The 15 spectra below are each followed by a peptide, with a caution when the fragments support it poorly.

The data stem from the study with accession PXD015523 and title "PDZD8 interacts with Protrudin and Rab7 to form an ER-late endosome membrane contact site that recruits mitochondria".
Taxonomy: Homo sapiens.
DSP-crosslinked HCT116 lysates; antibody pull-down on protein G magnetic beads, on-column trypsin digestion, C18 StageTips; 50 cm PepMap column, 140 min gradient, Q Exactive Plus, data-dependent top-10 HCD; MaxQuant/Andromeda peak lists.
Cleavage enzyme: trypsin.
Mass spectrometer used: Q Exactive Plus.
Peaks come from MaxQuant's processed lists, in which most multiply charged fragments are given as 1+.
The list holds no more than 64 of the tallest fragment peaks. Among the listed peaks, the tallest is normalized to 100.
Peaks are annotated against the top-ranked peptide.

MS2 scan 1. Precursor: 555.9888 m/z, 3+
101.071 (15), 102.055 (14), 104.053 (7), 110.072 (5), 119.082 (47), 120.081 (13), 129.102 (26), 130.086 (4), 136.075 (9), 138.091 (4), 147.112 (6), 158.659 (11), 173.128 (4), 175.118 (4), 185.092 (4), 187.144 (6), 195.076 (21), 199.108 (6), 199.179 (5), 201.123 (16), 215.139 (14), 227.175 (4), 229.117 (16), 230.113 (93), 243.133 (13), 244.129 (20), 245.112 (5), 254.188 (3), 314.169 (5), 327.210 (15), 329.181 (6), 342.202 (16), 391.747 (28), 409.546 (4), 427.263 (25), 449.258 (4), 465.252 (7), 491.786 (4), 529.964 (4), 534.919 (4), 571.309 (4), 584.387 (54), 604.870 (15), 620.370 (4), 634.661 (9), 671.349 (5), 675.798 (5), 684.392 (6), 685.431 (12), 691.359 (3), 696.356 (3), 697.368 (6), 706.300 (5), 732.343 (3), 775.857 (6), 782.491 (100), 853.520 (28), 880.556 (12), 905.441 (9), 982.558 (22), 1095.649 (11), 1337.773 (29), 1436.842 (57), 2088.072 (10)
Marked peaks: imm. Q = 101.071, imm. E = 102.055, y_1 = 175.118, internal-PT = 199.108, internal-LL-CO = 199.179, internal-VE-CO = 201.123, internal-EL-CO = 215.139, internal-LL = 227.175, internal-VE = 229.117, b_2 = 230.113, internal-EL = 243.133, internal-LEA = 314.169, b_3 = 329.181, internal-VEL = 342.202, y_7++ = 391.747, y_8++ = 427.263, y_9++ = 491.786, b_5 = 571.309, y_5 = 584.387, y_11++ = 604.870, b_6 = 684.392, y_6 = 685.431, y_7 = 782.491, y_8 = 853.520, y_9 = 982.558, y_10 = 1095.649, y_12 = 1337.773, y_13 = 1436.842
Possible identities:
- TQVELLEAPTPALKR [99%]
Calculated mass: 1664.9461 Da
Mass error: -0.9 ppm
Cleavages seen: 10 of 14
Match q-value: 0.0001
Order not shown by the fragments: T1-Q2, P11-K14

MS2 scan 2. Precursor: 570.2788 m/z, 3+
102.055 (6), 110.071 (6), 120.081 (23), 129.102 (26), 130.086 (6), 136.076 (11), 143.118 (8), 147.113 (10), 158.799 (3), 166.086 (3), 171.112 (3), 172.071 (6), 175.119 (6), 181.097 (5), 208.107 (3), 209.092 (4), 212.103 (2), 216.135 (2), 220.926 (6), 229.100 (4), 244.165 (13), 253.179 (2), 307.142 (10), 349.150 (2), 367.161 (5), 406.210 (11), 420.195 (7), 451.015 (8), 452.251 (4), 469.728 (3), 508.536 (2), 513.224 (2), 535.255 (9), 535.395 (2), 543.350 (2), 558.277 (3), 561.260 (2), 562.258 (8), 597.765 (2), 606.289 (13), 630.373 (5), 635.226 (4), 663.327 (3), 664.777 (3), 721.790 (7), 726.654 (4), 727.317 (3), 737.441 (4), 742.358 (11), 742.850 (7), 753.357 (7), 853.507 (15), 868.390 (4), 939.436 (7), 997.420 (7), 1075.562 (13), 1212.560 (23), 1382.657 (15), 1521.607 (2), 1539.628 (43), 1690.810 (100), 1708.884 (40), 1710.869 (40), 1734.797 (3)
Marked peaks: imm. E = 102.055, imm. F = 120.081, y_1-H2O = 129.102, y_1-NH3 = 130.086, y_1 = 147.113, b_2-H2O = 208.107, b_2-NH3 = 209.092, y_2 = 307.142, b_4-NH3 = 367.161, y_3 = 406.210, b_9-H2O++ = 469.728, y_4 = 535.255, y_10-H2O++ = 597.765, y_5 = 606.289, y_11++ = 663.327, y_13++ = 742.358, y_6 = 753.357, y_7 = 868.390, b_9-NH3 = 939.436, y_8 = 997.420, y_10 = 1212.560, y_12 = 1382.657
Possible identities:
- QPTGLSKEDFAEVC(+57.02)K [99%]
Calculated mass: 1707.8138 Da
Mass error: +0.5 ppm
Cleavages seen: 12 of 14
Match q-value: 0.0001
Order not shown by the fragments: Q1-P2, S6-K7

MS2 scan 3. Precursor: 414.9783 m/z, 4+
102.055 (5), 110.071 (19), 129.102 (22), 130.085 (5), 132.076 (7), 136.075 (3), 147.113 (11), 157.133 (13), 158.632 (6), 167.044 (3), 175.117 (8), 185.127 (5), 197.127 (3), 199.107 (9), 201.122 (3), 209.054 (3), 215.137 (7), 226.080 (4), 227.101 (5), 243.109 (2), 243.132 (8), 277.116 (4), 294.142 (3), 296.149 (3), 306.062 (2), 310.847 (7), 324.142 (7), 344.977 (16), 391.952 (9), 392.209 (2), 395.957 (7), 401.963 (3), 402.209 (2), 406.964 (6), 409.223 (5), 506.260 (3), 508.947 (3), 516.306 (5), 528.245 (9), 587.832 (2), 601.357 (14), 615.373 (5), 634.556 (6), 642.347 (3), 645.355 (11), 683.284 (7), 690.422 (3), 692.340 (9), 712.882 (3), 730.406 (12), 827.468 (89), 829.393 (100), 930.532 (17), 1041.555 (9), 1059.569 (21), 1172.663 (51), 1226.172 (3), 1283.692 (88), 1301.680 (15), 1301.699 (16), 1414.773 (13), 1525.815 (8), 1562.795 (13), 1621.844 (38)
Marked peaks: imm. E = 102.055, y_1 = 175.117, b_2-NH3 = 226.080, b_2 = 243.109, y_7+++ = 310.847, y_6++ = 409.223, y_10-H2O++ = 642.347, y_7 = 930.532, y_8-H2O = 1041.555, y_8 = 1059.569, y_9 = 1172.663, y_10-H2O = 1283.692, y_10 = 1301.699, y_11 = 1414.773, y_12-NH3 = 1525.815
Possible identities:
- NQLELELKQEKER [99%]
Calculated mass: 1655.8842 Da
Mass error: -0.1 ppm
Cleavages seen: 7 of 12
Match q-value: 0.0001
Order not shown by the fragments: N1-Q2, K8-E12

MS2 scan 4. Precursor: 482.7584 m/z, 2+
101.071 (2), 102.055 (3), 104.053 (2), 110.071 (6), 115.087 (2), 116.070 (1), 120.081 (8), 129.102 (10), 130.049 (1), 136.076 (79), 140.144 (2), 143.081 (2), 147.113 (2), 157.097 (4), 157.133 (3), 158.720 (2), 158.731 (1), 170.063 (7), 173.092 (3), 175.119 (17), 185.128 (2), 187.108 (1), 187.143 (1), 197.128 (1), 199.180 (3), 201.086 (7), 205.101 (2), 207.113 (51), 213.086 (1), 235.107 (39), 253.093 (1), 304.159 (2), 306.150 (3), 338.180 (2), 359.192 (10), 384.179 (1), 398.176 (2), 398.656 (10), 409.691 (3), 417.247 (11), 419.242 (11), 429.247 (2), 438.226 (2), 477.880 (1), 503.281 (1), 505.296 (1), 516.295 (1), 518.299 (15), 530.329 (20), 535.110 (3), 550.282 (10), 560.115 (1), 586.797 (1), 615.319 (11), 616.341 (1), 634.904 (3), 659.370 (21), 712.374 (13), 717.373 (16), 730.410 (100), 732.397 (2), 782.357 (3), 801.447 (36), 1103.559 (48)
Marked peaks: imm. E = 102.055, internal-AA-CO = 115.087, imm. Y = 136.076, internal-AA = 143.081, internal-AE-CO = 173.092, y_1 = 175.119, internal-AE = 201.086, a_2 = 207.113, b_2 = 235.107, y_2 = 304.159, b_3 = 306.150, y_3 = 417.247, y_4 = 530.329, y_5 = 659.370, y_6 = 730.410, y_7 = 801.447
Possible identities:
- YAAELIER [99%]
Calculated mass: 963.5025 Da
Mass error: -0.3 ppm
Cleavages seen: 7 of 7
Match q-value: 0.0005
Order not shown by the fragments: none

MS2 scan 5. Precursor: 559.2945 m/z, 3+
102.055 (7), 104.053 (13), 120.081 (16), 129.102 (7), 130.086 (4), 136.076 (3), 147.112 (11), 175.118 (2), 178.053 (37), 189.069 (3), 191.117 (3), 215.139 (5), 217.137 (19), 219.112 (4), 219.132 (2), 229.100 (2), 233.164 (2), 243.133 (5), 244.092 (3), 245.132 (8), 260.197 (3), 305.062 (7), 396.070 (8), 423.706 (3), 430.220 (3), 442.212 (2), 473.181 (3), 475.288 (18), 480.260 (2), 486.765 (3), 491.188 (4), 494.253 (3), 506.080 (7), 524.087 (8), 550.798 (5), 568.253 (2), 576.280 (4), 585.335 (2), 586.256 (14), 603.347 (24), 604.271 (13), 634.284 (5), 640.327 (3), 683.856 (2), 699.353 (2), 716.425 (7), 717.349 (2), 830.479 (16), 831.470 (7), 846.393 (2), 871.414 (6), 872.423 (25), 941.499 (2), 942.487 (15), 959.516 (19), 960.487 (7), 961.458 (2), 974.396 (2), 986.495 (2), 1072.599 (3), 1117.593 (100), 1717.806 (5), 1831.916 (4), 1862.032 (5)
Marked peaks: imm. E = 102.055, imm. M = 104.053, y_1-H2O = 129.102, y_1-NH3 = 130.086, y_1 = 147.112, b_2 = 189.069, y_2 = 260.197, b_6-H2O = 473.181, y_4 = 475.288, y_8++ = 480.260, b_6 = 491.188, a_7 = 576.280, y_5-H2O = 585.335, b_7-H2O = 586.256, y_5 = 603.347, b_7 = 604.271, b_8-H2O = 699.353, y_6 = 716.425, b_8 = 717.349, y_7 = 830.479, b_9 = 846.393, y_8-H2O = 941.499, y_8-NH3 = 942.487, y_8 = 959.516, y_9 = 1072.599
Possible identities:
- MGAGSSIIENLQSQLK [99%]
Calculated mass: 1674.8611 Da
Mass error: +0.4 ppm
Cleavages seen: 10 of 15
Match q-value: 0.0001
Order not shown by the fragments: M1-G2, A3-S6, S13-Q14

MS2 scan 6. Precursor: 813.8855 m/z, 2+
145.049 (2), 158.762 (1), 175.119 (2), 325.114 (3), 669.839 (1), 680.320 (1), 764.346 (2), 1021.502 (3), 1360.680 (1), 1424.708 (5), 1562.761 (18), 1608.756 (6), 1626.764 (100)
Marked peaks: y_1 = 175.119, y_8 = 1021.502, y_12 = 1424.708, prec = 1626.764
Possible identities:
- SDTSSKEIEEAM(+15.99)KR [60%]
- other [40%]

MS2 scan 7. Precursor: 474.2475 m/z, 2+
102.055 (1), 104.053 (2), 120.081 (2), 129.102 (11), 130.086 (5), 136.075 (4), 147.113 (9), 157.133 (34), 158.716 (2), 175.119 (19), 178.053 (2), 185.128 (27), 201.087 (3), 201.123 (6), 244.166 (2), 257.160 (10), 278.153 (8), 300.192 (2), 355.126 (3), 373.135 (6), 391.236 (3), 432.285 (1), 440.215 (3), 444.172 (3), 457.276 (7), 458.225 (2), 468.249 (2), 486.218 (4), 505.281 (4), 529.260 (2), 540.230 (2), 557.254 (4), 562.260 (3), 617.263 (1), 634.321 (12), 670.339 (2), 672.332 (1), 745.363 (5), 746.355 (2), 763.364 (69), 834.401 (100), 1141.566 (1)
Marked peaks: imm. E = 102.055, imm. M = 104.053, y_1-H2O = 129.102, y_1-NH3 = 130.086, y_1 = 147.113, a_2 = 157.133, b_2 = 185.128, internal-AE = 201.087, y_2 = 278.153, internal-EEN-H2O = 355.126, internal-EEN = 373.135, y_3 = 391.236, internal-AEEN = 444.172, internal-EENI = 486.218, y_4 = 505.281, a_5 = 529.260, b_5-NH3 = 540.230, b_5 = 557.254, y_5 = 634.321, b_6 = 670.339, y_6 = 763.364, y_7 = 834.401
Possible identities:
- IAEENIMK [99%]
Calculated mass: 946.4794 Da
Mass error: +1.1 ppm
Cleavages seen: 7 of 7
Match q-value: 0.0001
Order not shown by the fragments: none

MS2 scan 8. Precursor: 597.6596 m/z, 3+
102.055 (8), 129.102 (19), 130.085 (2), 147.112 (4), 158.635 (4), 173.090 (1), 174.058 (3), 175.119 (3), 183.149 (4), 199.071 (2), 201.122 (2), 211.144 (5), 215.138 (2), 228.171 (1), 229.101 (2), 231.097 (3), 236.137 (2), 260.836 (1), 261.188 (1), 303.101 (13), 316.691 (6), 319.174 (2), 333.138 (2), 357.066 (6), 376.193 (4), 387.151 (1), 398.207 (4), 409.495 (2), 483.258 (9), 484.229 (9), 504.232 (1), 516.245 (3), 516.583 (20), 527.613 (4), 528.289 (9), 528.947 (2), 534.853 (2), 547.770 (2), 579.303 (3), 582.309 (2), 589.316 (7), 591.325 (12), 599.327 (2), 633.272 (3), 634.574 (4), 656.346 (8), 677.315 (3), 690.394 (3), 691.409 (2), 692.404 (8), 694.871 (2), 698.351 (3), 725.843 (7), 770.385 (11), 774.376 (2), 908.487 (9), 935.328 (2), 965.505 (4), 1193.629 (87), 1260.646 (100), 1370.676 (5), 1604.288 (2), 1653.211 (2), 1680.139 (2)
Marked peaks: b_2 = 173.090, y_1 = 175.119, y_5++ = 236.137, b_9++ = 398.207, b_5 = 483.258, y_6 = 528.289, b_7-H2O = 579.303, y_7-NH3 = 582.309, y_13-NH3++ = 589.316, y_7 = 599.327, y_8 = 656.346, b_8 = 698.351, y_9 = 770.385, b_10 = 908.487
Possible identities:
- TARPGGGTPLLNGAGPGAAR [99%]
Calculated mass: 1789.9547 Da
Mass error: +1.3 ppm
Cleavages seen: 11 of 19
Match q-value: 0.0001
Order not shown by the fragments: T1-A2, R3-G5, G6-T8, P16-A19

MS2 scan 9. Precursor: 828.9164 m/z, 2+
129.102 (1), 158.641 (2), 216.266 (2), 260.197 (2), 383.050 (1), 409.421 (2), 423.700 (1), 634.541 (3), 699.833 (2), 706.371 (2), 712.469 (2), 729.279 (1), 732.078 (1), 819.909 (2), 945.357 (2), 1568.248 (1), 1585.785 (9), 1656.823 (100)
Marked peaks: y_1-H2O = 129.102, y_2 = 260.197, y_6 = 712.469, b_7 = 729.279, prec-H2O++ = 819.909, b_9 = 945.357, y_14 = 1585.785, prec = 1656.823
Possible identities:
- APDGSWDSEPQKVIK [90%]
Calculated mass: 1655.8155 Da
Mass error: +1.7 ppm
Cleavages seen: 4 of 14
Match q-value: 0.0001
Order not shown by the fragments: P2-D7, S8-E9, P10-V13, I14-K15

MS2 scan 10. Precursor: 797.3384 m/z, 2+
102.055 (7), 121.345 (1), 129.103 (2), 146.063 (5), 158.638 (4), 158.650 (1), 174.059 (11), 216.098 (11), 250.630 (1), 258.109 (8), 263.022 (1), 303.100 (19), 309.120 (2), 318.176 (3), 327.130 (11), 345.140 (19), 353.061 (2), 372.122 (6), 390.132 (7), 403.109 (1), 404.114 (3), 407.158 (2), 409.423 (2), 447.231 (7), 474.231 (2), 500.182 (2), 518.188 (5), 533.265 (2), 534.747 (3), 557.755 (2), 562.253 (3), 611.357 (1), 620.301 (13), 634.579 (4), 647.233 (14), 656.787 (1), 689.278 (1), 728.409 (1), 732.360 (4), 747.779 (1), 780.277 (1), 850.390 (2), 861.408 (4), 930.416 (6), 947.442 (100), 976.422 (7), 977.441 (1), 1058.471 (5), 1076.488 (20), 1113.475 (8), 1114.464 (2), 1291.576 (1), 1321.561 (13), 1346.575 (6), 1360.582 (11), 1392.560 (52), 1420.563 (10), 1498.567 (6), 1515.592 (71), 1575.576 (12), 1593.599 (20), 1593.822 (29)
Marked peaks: imm. E = 102.055, y_1-H2O = 129.103, a_1 = 146.063, b_1 = 174.059, b_2 = 303.100, y_3 = 318.176, internal-ESQ-H2O = 327.130, internal-ESQ = 345.140, b_3-H2O = 372.122, b_3 = 390.132, y_9++ = 474.231, b_4-H2O = 500.182, b_4 = 518.188, y_5 = 533.265, y_6 = 620.301, b_5 = 647.233, y_8 = 850.390, y_9-NH3 = 930.416, y_9 = 947.442, y_10-H2O = 1058.471, y_10 = 1076.488, y_12 = 1291.576
Possible identities:
- (+42.01)-MESQEPTESSQNGK [99%]
Calculated mass: 1592.6624 Da
Mass error: -0.1 ppm
Cleavages seen: 9 of 13
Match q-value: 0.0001
Order not shown by the fragments: T7-E8, S10-Q11, N12-K14

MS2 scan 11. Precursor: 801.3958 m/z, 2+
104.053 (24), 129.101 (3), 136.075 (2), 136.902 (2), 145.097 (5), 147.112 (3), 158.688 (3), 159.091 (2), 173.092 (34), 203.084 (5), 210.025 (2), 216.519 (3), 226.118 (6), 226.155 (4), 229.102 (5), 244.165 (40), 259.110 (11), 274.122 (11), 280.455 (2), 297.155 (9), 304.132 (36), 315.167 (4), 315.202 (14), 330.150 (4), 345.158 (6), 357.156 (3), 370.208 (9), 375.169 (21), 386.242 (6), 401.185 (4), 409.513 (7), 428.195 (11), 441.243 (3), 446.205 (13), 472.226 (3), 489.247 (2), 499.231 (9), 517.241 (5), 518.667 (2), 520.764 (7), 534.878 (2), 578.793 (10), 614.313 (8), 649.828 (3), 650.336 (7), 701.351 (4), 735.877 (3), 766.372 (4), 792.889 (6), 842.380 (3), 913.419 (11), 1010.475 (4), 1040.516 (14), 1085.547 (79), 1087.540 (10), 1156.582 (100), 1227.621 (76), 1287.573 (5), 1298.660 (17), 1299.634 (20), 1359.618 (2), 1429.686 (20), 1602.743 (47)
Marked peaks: imm. M = 104.053, y_1-H2O = 129.101, y_1 = 147.112, b_2 = 203.084, y_2-H2O = 226.155, y_2 = 244.165, b_3 = 304.132, b_4-H2O = 357.156, b_4 = 375.169, y_13++ = 614.313, y_14++ = 649.828, y_16++ = 735.877, prec-NH3++ = 792.889, y_13 = 1227.621, y_14 = 1298.660
Possible identities:
- MATADTPAPASSGLSPK [90%]
Calculated mass: 1600.7767 Da
Mass error: +0.2 ppm
Cleavages seen: 6 of 16
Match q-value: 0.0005
Order not shown by the fragments: D5-S15

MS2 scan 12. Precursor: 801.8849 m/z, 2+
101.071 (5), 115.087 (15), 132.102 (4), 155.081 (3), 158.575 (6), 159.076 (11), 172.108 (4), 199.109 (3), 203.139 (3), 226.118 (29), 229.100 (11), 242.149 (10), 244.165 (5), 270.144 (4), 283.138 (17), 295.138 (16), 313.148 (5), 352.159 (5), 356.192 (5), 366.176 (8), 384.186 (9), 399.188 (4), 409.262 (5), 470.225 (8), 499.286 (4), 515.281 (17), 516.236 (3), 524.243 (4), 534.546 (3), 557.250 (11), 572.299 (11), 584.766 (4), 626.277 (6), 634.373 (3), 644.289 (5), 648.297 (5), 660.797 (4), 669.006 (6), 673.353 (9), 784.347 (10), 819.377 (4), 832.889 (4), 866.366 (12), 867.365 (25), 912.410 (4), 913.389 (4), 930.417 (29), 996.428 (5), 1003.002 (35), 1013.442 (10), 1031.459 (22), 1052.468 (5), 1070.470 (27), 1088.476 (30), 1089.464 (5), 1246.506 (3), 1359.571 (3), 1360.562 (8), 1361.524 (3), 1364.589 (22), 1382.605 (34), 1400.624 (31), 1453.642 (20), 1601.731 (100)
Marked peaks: imm. Q = 101.071, y_1 = 132.102, internal-GP = 155.081, internal-AS = 159.076, b_2 = 199.109, y_2 = 203.139, internal-PQ = 226.118, a_3 = 242.149, b_3 = 270.144, internal-GPQ = 283.138, internal-PQS-H2O = 295.138, internal-PQS = 313.148, internal-QTGP = 384.186, b_4 = 399.188, b_5 = 470.225, y_5 = 515.281, b_6 = 557.250, y_6 = 572.299, b_7-H2O = 626.277, b_7 = 644.289, y_7 = 673.353, b_9-H2O = 784.347, b_10-H2O = 912.410, b_10-NH3 = 913.389, b_10 = 930.417, b_11-H2O = 1013.442, b_11 = 1031.459, b_12-H2O = 1070.470, b_12 = 1088.476, b_15-H2O = 1382.605, b_15 = 1400.624, b_16-H2O = 1453.642
Possible identities:
- TPAEASSTGQTGPQSAL [99%]
Calculated mass: 1601.7533 Da
Mass error: +1.2 ppm
Cleavages seen: 11 of 16
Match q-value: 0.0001
Order not shown by the fragments: T1-P2, T8-Q10, P13-S15

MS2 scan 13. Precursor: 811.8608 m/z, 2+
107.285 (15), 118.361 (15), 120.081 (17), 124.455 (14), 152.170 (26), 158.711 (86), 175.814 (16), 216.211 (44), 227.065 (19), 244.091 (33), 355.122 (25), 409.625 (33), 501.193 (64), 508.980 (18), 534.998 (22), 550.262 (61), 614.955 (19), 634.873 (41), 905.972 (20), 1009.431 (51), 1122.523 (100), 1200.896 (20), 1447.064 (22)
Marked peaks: b_2-H2O = 227.065, internal-DQ = 244.091, b_3-H2O = 355.122, b_4 = 501.193, y_4 = 550.262, y_8 = 1009.431, y_9 = 1122.523
Possible identities:
- (+42.01)-SDQQLDC(+57.02)ALDLM(+15.99)R [90%]
Calculated mass: 1621.7076 Da
Mass error: -0.3 ppm
Cleavages seen: 3 of 12
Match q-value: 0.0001
Order not shown by the fragments: S1-Q4, D6-L9, D10-R13

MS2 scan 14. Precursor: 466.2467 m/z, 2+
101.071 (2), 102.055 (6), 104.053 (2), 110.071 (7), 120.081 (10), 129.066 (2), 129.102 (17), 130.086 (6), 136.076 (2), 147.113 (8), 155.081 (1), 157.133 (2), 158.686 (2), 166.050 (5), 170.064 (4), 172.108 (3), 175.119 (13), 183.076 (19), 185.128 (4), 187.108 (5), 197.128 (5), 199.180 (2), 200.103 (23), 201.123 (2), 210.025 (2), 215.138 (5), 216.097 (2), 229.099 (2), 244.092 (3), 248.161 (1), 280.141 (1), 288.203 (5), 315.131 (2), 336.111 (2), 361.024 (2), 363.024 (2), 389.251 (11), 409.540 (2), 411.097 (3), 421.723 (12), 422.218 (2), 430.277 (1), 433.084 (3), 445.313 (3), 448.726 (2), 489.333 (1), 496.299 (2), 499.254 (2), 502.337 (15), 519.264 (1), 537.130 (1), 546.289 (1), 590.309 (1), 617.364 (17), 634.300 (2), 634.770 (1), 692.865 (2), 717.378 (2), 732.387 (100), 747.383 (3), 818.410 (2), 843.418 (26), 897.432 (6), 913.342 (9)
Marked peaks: imm. Q = 101.071, a_2 = 172.108, y_1 = 175.119, b_2-NH3 = 183.076, internal-LT-H2O = 197.128, b_2 = 200.103, internal-LT = 215.138, internal-QD-CO = 216.097, internal-QD = 244.092, y_2 = 288.203, b_3 = 315.131, y_3 = 389.251, y_7-H2O++ = 421.723, y_7-NH3++ = 422.218, y_4 = 502.337, y_5 = 617.364, y_6 = 732.387, y_7-NH3 = 843.418
Possible identities:
- AQDDLTLR [99%]
Calculated mass: 930.4771 Da
Mass error: +1.9 ppm
Cleavages seen: 6 of 7
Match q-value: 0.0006
Order not shown by the fragments: A1-Q2

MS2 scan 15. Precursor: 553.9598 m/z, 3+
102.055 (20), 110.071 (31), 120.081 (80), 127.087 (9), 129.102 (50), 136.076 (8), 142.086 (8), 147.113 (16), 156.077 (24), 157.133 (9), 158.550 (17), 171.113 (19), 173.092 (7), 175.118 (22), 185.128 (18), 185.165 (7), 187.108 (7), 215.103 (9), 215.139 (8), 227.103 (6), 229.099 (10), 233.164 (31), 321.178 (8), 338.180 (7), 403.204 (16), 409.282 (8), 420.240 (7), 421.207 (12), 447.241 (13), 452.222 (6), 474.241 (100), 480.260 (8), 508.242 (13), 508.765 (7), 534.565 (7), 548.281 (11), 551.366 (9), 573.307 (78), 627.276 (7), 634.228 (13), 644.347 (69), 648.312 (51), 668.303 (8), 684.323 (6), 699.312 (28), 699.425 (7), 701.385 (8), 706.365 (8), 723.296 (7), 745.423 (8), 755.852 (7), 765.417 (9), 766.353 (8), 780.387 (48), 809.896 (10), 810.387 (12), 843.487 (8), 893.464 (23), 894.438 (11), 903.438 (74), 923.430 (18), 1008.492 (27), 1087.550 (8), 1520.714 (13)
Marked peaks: imm. E = 102.055, y_1 = 175.118, y_3 = 403.204, b_8++ = 452.222, y_4 = 474.241, b_9++ = 508.765, prec-NH3+++ = 548.281, y_5 = 573.307, y_6 = 644.347, b_8 = 903.438, b_10 = 1087.550
Possible identities:
- SNTKLTEELAVANNR [90%]
Calculated mass: 1658.8588 Da
Mass error: -0.7 ppm
Cleavages seen: 6 of 14
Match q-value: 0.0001
Order not shown by the fragments: S1-E8